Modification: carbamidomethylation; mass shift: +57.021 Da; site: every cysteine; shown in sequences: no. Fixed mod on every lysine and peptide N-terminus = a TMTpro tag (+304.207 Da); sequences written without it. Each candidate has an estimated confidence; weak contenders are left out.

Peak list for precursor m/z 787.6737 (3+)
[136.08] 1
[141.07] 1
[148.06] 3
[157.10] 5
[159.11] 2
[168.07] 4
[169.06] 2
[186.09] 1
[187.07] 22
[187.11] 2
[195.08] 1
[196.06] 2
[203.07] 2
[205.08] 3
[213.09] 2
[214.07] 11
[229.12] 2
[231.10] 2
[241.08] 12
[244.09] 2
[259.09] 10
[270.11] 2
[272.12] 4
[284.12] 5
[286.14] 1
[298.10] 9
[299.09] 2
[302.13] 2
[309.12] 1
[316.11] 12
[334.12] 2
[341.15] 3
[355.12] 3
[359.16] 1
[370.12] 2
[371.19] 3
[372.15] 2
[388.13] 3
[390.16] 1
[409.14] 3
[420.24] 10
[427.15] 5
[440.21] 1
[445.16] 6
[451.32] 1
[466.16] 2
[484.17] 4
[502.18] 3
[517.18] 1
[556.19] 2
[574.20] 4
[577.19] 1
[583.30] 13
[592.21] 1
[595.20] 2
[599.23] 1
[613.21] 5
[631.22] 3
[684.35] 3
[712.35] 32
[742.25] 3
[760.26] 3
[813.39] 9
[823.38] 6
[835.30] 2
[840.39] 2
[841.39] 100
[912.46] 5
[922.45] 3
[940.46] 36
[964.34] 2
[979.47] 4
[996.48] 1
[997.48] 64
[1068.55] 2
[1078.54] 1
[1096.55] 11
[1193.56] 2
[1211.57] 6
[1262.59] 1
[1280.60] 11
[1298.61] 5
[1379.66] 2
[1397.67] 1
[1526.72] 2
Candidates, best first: {"DYEEVGVDSVEGEGEEEGE": "99%"}
Theoretical neutral mass: 2359.9988 Da | Mass error: +0.2 ppm | Measured neutral mass: 2359.999 Da | Residues whose order the peaks leave open: G12-G14
Fragment annotation:
b4 841.39
b6 997.48
b5 940.46
b3 712.35
y2-H2O 187.07
b2 583.30
internal EE-H2O 241.08
y3-H2O 316.11
b7 1096.55
b9-H2O 1280.60
internal EE 259.09
b1 420.24
a4 813.39
b8 1211.57
y4-H2O 445.16
b4-H2O 823.38
b9 1298.61
internal VG 157.10
internal VDS-H2O 284.12
a5 912.46
b6-H2O 979.47
internal GVD 272.12
y5-H2O 574.20
b5-H2O 922.45
y6-H2O 631.22
y1 148.06
y7-H2O 760.26
internal VGVD 371.19
internal EEE 388.13
y2 205.08
a3 684.35
internal DS 203.07
y3 334.12
a7 1068.55
internal EV 229.12
internal EE-CO 231.10
internal VDS 302.13
internal SV-CO 159.11
b11 1526.72
b8-H2O 1193.56
internal GEG 244.09
internal EEE-H2O 370.12
b10-H2O 1379.66
internal SV 187.11
y8 835.30
y9 964.34
internal GVDS 359.16
Imm-Y 136.08
y5 592.21
b10 1397.67
b7-H2O 1078.54
internal EVG 286.14

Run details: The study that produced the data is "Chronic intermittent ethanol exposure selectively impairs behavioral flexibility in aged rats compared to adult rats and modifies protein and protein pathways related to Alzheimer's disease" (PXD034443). organism=Rattus norvegicus. The digestion used trypsin. These spectra were measured on Q Exactive HF.